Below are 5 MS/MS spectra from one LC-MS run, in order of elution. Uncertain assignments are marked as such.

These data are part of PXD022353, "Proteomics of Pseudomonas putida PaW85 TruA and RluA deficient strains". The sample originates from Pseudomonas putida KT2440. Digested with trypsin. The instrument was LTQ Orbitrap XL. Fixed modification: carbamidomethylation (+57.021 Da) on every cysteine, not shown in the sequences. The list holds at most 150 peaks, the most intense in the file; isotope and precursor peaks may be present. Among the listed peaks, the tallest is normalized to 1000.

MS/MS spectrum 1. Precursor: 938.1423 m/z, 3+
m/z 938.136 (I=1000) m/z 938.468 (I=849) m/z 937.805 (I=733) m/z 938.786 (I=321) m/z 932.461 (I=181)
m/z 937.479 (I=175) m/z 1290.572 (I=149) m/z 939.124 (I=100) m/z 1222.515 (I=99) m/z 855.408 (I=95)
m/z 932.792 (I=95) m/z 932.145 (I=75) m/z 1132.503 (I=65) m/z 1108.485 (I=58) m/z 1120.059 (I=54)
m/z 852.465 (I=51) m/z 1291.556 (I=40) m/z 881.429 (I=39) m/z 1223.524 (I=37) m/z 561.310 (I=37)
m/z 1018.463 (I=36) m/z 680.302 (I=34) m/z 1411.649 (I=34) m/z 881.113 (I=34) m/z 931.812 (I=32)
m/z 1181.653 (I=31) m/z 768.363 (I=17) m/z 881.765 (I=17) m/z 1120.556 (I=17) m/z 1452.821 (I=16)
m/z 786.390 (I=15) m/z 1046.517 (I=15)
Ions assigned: 938.136 is precursor+++ M+1, 938.468 is precursor+++ M+2, 937.805 is precursor+++, 1222.515 is y10, 932.145 is precursor-NH3+++, 1108.485 is y9, 852.465 is b16++, 1223.524 is y10 M+1, 561.310 is y4, 680.302 is y11++, 931.812 is precursor-H2O+++, 1181.653 is b11, 1452.821 is b14
Putative IDs:
#1 GLPVDRPGLYLALSHNSACNDSWLR with an M+1 precursor (60%)

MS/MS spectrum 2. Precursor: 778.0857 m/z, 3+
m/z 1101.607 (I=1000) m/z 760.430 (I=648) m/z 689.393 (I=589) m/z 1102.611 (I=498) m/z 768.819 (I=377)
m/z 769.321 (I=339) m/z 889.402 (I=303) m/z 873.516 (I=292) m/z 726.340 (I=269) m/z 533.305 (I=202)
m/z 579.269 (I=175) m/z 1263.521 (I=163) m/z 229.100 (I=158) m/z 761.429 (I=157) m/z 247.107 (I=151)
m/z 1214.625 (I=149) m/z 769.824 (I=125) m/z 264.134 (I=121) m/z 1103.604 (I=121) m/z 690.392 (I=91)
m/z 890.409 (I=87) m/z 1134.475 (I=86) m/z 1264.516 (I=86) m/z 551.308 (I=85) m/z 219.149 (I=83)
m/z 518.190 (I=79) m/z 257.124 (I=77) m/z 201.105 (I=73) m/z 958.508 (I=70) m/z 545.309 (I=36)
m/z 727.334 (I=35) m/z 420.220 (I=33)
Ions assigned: 760.430 is y8, 689.393 is y7, 873.516 is y9, 533.305 is y5, 761.429 is y8 M+1, 1214.625 is b11, 690.392 is y7 M+1, 219.149 is a2, 257.124 is internal QQ, 958.508 is b9, 545.309 is b5, 420.220 is y4
Putative IDs:
#1 FVGQLGDLQQQPM(ox)IAGVITGSR with an M+1 precursor (70%)
#2 FVGQLGDLKQQPM(ox)IAGVITGSR with an M+1 precursor (15%)
Another sequence also explains some of the peaks.

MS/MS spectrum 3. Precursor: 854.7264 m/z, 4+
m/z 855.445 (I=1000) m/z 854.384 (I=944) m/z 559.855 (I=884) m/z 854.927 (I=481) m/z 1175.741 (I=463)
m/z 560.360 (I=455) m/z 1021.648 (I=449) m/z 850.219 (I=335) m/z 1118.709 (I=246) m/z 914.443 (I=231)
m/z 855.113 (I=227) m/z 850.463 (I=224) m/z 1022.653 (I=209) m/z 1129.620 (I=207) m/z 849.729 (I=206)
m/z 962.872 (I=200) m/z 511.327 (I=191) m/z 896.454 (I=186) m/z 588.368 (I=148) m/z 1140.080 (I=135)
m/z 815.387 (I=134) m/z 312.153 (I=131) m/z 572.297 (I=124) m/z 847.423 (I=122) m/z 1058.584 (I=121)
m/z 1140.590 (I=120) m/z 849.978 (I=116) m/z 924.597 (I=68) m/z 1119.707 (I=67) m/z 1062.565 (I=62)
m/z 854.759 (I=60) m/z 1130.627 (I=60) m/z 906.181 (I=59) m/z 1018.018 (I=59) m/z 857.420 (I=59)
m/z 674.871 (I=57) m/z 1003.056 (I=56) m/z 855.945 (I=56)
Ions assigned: 559.855 is y10++, 1175.741 is y11, 560.360 is y10++ M+1, 1021.648 is y9, 1118.709 is y10, 1022.653 is y9 M+1, 849.729 is precursor-H2O++++, 511.327 is y9++, 588.368 is y11++, 1140.080 is b22-NH3++, 312.153 is b3-NH3, 1140.590 is b22-NH3++ M+1, 849.978 is precursor-NH3++++, 924.597 is y8, 1119.707 is y10 M+1
Putative IDs:
#1 QLSAEGILSLRPDVLVGTEEMGPPPVLAQIRK with an M+2 precursor (60%)

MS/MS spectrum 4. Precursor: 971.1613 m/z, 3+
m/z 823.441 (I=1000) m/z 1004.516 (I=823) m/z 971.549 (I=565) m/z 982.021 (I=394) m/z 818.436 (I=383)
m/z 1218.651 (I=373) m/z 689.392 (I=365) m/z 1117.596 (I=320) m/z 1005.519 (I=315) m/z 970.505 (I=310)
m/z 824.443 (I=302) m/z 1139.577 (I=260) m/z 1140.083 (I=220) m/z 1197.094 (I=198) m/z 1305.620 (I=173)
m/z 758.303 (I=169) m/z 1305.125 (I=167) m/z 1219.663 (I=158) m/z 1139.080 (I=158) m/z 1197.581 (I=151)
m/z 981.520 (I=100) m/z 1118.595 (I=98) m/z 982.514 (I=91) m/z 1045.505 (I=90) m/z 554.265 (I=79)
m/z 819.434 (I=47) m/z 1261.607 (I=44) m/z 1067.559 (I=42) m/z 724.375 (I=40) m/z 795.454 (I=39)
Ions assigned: 823.441 is b8, 1004.516 is y8, 818.436 is y7, 1218.651 is y10, 689.392 is y6, 1117.596 is y9, 1005.519 is y8 M+1, 824.443 is b8 M+1, 1219.663 is y10 M+1, 1118.595 is y9 M+1, 554.265 is b5, 819.434 is y7 M+1, 724.375 is b7
Putative IDs:
#1 ARNPN(deam)GLVPMLEDGDLTLWESNTIVR (75%)
#2 ARN(deam)PNGLVPMLEDGDLTLWESNTIVR (10%)
The peaks do not settle the modification site.
Source protein: Glutathione S-transferase reducing arsenate to arsenite (gstB, Q88LN5)

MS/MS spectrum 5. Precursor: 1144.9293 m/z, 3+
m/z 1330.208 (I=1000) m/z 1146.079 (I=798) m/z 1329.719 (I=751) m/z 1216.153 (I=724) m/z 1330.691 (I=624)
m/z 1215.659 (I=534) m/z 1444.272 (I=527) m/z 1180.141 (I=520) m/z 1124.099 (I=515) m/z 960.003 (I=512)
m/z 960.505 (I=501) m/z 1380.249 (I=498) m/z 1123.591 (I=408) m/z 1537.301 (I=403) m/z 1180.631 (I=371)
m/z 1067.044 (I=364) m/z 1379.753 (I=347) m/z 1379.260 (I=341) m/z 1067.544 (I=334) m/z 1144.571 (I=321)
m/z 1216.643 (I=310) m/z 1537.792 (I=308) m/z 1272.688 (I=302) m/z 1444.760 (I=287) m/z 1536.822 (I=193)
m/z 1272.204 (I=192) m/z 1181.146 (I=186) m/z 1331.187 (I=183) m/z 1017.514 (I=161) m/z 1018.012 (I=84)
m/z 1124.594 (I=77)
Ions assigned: 1329.719 is y24++, 1216.153 is y22++ M+1, 1215.659 is y22++, 1180.141 is y21++, 1124.099 is y20++ M+1, 960.003 is y17++, 960.505 is y17++ M+1, 1380.249 is y25++ M+2, 1123.591 is y20++, 1067.044 is y19++, 1379.753 is y25++ M+1, 1379.260 is y25++, 1067.544 is y19++ M+1, 1536.822 is y28++, 1272.204 is y23++, 1017.514 is y18++, 1018.012 is y18++ M+1, 1124.594 is y20++ M+2
Putative IDs:
#1 VGTTGEEVDLALLVDGLQAEREQGITIDVAYR with an M+2 precursor (80%)
#2 VGTTGEDIDLALLVDGLQAEREQGITIDVAYR with an M+2 precursor (5%)
Another sequence also explains some of the peaks.